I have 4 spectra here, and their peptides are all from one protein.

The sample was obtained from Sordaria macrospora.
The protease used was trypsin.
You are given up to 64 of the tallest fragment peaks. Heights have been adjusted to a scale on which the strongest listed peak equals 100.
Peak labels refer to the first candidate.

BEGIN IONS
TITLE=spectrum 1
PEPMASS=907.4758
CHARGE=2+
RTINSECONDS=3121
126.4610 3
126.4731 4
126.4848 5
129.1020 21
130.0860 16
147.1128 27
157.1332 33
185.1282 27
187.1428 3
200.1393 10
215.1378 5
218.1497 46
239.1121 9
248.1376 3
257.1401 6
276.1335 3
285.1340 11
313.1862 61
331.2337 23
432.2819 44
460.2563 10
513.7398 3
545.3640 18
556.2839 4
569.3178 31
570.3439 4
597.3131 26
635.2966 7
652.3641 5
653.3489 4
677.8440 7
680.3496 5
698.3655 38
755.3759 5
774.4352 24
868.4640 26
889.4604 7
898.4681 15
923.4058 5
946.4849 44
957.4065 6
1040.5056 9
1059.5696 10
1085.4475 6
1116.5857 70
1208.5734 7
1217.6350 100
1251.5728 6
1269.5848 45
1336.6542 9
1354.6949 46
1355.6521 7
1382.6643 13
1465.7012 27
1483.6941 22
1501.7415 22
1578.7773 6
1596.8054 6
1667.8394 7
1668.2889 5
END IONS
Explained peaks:
- y1, 147.1128
- y2, 218.1497
- y3, 331.2337
- y4, 432.2819
- y5, 545.3640
- y7, 774.4352
- y8, 889.4604
- y9, 946.4849
- y10, 1059.5696
- y11, 1116.5857
- y12, 1217.6350
- y13, 1354.6949
- y13^2+, 677.8440
- b2, 185.1282
- b3, 313.1862
- b4, 460.2563
- b5, 597.3131
- b6, 698.3655
- b7, 755.3759
- b8, 868.4640
- b10, 1040.5056
- b12, 1269.5848
- b12^2+, 635.2966
- b13, 1382.6643
- b15, 1596.8054
- b16, 1667.8394
- y1-18, 129.1020
- y1-17, 130.0860
- y2-18, 200.1393
- b6-18, 680.3496
- b12-18, 1251.5728
- b14-18, 1465.7012
- b15-18, 1578.7773
- a2, 157.1332
- a5, 569.3178
- parent-18^2+, 898.4681
- int IT-28, 187.1428
- int IT, 215.1378
- int HT, 239.1121
- int QF-28, 248.1376
- int FH-28, 257.1401
- int QF, 276.1335
- int FH, 285.1340
Putative IDs:
1. AIQFHTGLGDNDITLAK [99%]

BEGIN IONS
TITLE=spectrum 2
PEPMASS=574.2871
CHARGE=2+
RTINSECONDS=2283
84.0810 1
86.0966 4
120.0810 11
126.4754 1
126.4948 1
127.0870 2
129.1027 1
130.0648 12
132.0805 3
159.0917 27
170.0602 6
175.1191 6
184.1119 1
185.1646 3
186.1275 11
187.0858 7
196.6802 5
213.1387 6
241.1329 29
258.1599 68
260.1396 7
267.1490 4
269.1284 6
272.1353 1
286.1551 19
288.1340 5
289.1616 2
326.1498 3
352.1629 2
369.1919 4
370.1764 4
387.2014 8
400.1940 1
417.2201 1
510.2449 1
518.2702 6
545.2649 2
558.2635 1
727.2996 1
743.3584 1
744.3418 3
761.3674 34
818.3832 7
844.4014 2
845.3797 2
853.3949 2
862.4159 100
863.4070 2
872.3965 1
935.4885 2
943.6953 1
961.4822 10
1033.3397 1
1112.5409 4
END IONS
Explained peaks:
- y1, 175.1191
- y2, 289.1616
- y3, 417.2201
- y4, 518.2702
- y6, 761.3674
- y7, 862.4159
- y8, 961.4822
- b2, 286.1551
- b3, 387.2014
- y2-17, 272.1353
- y3-17, 400.1940
- y5-17, 558.2635
- y6-18, 743.3584
- y6-17, 744.3418
- y7-18, 844.4014
- b3-18, 369.1919
- a2, 258.1599
- int TW-28, 260.1396
- int TW, 288.1340
- imm(W), 159.0917
Putative IDs:
1. WVTWGTQNR [99%]

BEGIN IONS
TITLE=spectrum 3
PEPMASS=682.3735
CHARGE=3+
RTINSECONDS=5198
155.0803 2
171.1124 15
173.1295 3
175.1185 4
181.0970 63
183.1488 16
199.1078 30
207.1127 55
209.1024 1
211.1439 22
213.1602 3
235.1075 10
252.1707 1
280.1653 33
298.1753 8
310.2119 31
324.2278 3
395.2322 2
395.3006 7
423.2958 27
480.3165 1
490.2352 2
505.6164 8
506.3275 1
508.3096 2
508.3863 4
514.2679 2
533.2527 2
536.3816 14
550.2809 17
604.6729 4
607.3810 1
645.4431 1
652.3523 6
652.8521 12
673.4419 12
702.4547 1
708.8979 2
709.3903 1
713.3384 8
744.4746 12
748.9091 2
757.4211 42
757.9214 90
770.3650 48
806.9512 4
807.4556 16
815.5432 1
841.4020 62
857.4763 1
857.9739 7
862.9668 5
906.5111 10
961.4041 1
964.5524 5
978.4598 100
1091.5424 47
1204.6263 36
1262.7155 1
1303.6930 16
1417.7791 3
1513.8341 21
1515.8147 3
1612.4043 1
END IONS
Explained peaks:
- y1, 175.1185
- y4, 550.2809
- y5, 713.3384
- y6, 770.3650
- y7, 841.4020
- y8, 978.4598
- y9, 1091.5424
- y10, 1204.6263
- y11, 1303.6930
- y11^2+, 652.3523
- y12^2+, 708.8979
- y13, 1513.8341
- y13^2+, 757.4211
- y14^2+, 806.9512
- y15^2+, 857.4763
- b2, 235.1075
- y4-17, 533.2527
- y13-17^2+, 748.9091
- b5-18, 514.2679
- a2, 207.1127
- int PT-28, 171.1124
- int PT-18, 181.0970
- int PI-28, 183.1488
- int PT, 199.1078
- int HA, 209.1024
- int PI, 211.1439
- int IV, 213.1602
- int PTV-18, 280.1653
- int PTV, 298.1753
- int VPI, 310.2119
- int PIVL, 423.2958
- int PTVPI, 508.3096
- int PIVLL, 536.3816
- int PTVPIV, 607.3810
- int PIVLLH, 673.4419
Putative IDs:
1. AYPTVPIVLLHAGYPFMR [99%]

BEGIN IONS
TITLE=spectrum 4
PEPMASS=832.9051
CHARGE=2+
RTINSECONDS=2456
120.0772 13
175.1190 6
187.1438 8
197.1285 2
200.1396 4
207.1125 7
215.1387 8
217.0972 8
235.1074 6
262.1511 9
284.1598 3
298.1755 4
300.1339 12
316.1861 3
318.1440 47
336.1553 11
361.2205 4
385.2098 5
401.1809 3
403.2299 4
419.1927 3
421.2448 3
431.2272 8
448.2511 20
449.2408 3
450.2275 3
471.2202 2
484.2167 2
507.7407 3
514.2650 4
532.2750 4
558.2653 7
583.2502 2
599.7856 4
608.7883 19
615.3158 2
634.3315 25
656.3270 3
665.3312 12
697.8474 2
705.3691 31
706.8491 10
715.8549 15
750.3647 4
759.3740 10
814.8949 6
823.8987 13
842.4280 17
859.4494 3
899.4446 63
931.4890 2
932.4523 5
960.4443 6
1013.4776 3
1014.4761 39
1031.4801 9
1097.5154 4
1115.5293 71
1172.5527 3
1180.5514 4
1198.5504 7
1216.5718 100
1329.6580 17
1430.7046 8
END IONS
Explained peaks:
- y1, 175.1190
- y2, 262.1511
- y3, 361.2205
- y4, 448.2511
- y5, 634.3315
- y6, 705.3691
- y7, 842.4280
- y8, 899.4446
- y8^2+, 450.2275
- y9, 1014.4761
- y9^2+, 507.7407
- y10, 1115.5293
- y10^2+, 558.2653
- y11, 1216.5718
- y11^2+, 608.7883
- y12, 1329.6580
- y12^2+, 665.3312
- y13, 1430.7046
- y13^2+, 715.8549
- y14^2+, 759.3740
- b2, 235.1074
- b3, 336.1553
- b4, 449.2408
- b9, 960.4443
- b10, 1031.4801
- y10-18, 1097.5154
- y11-18, 1198.5504
- y11-18^2+, 599.7856
- y12-18^2+, 656.3270
- y13-18^2+, 706.8491
- y14-18^2+, 750.3647
- b2-18, 217.0972
- b3-18, 318.1440
- b4-18, 431.2272
- b5-18, 532.2750
- b10-18, 1013.4776
- a2, 207.1125
- a4, 421.2448
- a9, 932.4523
- parent-18^2+, 823.8987
- int TL-28, 187.1438
- int TL-18, 197.1285
- int TL, 215.1387
- int TLT-18, 298.1755
- int TLT, 316.1861
Putative IDs:
1. FSTLTTDGHAWSVSR [99%]

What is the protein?
Glutamine synthetase (SMACR_07837, A0A8S8ZSJ5).

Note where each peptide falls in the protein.
AIQFHTGLGDNDITLAK (268-284), AYPTVPIVLLHAGYPFMR (296-313), FSTLTTDGHAWSVSR (611-625), WVTWGTQNR (766-774).

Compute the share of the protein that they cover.
Out of 900 residues, 59; that is 7%.